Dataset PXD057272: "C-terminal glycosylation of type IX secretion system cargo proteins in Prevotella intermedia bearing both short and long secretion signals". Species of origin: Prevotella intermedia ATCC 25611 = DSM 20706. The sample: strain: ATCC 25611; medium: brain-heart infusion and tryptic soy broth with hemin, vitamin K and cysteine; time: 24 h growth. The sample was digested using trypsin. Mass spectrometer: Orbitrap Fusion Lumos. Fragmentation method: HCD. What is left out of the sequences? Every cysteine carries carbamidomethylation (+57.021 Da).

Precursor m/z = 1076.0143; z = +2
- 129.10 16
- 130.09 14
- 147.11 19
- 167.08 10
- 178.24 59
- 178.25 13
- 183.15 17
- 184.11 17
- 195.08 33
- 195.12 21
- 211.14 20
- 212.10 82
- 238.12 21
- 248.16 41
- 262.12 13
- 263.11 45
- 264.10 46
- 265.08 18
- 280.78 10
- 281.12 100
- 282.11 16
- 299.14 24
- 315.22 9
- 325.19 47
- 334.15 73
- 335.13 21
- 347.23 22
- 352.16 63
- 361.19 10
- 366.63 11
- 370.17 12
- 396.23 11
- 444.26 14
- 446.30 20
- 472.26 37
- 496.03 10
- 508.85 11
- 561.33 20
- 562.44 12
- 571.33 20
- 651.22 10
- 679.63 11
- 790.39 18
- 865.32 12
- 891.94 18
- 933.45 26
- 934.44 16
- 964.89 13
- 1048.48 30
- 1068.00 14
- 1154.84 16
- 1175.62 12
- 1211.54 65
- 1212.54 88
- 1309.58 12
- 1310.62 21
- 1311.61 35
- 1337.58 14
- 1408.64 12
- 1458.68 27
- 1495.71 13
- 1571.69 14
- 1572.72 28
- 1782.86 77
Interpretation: NPSAPLNFVYEENDDVVTK [0.99]
Elemental formula: C95H143N23O34 | Explained intensity: 57% | Bond coverage: 13 of 18 | Protein match: Formate--tetrahydrofolate ligase (fhs, A0A0S3ULD5) | Species: Prevotella intermedia | Measured neutral mass: 2150.014 Da
Fragment ions:
- 129.10 16 "y1-H2O+"
- 130.09 14 "y1-NH3+"
- 147.11 19 "y1+"
- 167.08 10 "unassigned"
- 178.24 59 "unassigned"
- 178.25 13 "unassigned"
- 183.15 17 "internal PL-CO"
- 184.11 17 "a2+"
- 195.08 33 "b2-NH3+"
- 195.12 21 "unassigned"
- 211.14 20 "internal PL"
- 212.10 82 "b2+"
- 238.12 21 "unassigned"
- 248.16 41 "y2+"
- 262.12 13 "internal NF"
- 263.11 45 "unassigned"
- 264.10 46 "unassigned"
- 265.08 18 "unassigned"
- 280.78 10 "unassigned"
- 281.12 100 "b3-H2O+"
- 282.11 16 "b3-NH3+"
- 299.14 24 "b3+"
- 315.22 9 "unassigned"
- 325.19 47 "internal PLN"
- 334.15 73 "unassigned"
- 335.13 21 "unassigned"
- 347.23 22 "y3+"
- 352.16 63 "b4-H2O+"
- 361.19 10 "internal NFV"
- 366.63 11 "unassigned"
- 370.17 12 "b4+"
- 396.23 11 "internal APLN"
- 444.26 14 "unassigned"
- 446.30 20 "y4+"
- 472.26 37 "internal PLNF"
- 496.03 10 "unassigned"
- 508.85 11 "unassigned"
- 561.33 20 "y5+"
- 562.44 12 "unassigned"
- 571.33 20 "internal PLNFV"
- 651.22 10 "unassigned"
- 679.63 11 "unassigned"
- 790.39 18 "y7+"
- 865.32 12 "unassigned"
- 891.94 18 "unassigned"
- 933.45 26 "unassigned"
- 934.44 16 "unassigned"
- 964.89 13 "unassigned"
- 1048.48 30 "y9+"
- 1068.00 14 "unassigned"
- 1154.84 16 "unassigned"
- 1175.62 12 "unassigned"
- 1211.54 65 "y10+"
- 1212.54 88 "y10+ isotope"
- 1309.58 12 "unassigned"
- 1310.62 21 "y11+"
- 1311.61 35 "unassigned"
- 1337.58 14 "unassigned"
- 1408.64 12 "unassigned"
- 1458.68 27 "b13-NH3+"
- 1495.71 13 "unassigned"
- 1571.69 14 "y13+"
- 1572.72 28 "b14-H2O+"
- 1782.86 77 "unassigned"